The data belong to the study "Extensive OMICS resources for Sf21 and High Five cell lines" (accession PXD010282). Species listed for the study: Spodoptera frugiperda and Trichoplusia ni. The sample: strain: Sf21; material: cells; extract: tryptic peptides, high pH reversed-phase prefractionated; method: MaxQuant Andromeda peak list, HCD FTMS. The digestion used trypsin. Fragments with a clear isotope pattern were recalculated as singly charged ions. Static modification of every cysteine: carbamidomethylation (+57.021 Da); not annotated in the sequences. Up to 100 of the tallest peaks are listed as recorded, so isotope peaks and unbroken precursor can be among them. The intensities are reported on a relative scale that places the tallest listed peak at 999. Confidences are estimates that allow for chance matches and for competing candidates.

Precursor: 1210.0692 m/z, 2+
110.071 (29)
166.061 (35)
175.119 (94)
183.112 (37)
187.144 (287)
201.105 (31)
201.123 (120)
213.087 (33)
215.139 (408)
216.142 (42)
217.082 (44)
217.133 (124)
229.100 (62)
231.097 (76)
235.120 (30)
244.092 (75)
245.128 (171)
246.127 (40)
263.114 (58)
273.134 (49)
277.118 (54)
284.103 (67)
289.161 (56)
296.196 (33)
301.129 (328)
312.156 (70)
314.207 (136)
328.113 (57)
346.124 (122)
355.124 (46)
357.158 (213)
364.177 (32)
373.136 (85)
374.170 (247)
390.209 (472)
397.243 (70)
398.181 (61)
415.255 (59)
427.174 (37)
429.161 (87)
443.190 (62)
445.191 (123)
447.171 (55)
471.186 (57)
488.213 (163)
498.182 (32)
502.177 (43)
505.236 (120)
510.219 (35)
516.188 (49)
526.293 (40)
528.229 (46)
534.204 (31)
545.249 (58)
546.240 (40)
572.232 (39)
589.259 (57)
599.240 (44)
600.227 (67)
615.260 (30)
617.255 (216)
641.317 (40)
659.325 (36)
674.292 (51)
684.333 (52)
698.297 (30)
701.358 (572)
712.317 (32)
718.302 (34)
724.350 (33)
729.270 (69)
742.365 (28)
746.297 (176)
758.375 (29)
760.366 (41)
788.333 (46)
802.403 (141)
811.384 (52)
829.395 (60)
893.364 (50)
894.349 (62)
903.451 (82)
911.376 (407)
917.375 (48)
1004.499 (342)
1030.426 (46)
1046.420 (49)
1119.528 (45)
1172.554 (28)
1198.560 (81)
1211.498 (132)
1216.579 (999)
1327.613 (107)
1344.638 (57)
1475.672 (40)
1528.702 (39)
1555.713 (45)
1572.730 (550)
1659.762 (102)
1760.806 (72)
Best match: TIVTEDTSPMQPDTTTPVDTNR (confidence 99%)
Modifications: none
Molecular formula: C99H163N27O41S
Mass error: +0.7 ppm
Matched intensity: 62%
Species: Spodoptera frugiperda
Neutral mass: 2418.124 Da
Order not shown by the fragments: T1-I2, E5-D6, P17-V18
Fragment annotation: 1216.579 y11, 701.358 y6, 1572.730 y14, 390.209 y3, 215.139 b2, 1004.499 y9, 187.144 a2, 357.158 int(PMQ), 488.213 y4-NH3, 802.403 y7, 314.207 b3, 445.191 int(VTED), 346.124 int(TED), 201.123 int(VT), 505.236 y4, 1327.613 y12-NH3, 1659.762 y15, 175.119 y1, 903.451 y8, 1198.560 y11-H2O, 231.097 int(TE), 1760.806 y16, 312.156 int(PVD), 397.243 b4-H2O, 229.100 int(PM), 829.395 b8-H2O, 415.255 b4, 1344.638 y12, 328.113 int(TED-H2O), 289.161 y2, 447.171 int(TEDT), 684.333 y6-NH3, 1119.528 y10, 1555.713 y14-NH3, 217.082 int(DT), 216.142 b2 M+1, 760.366 b7, 641.317 b6-H2O, 1475.672 y13, 183.112 int(VT-H2O), 659.325 b6, 213.087 int(PD), 296.196 b3-H2O, 201.105 int(PM-CO), 742.365 b7-H2O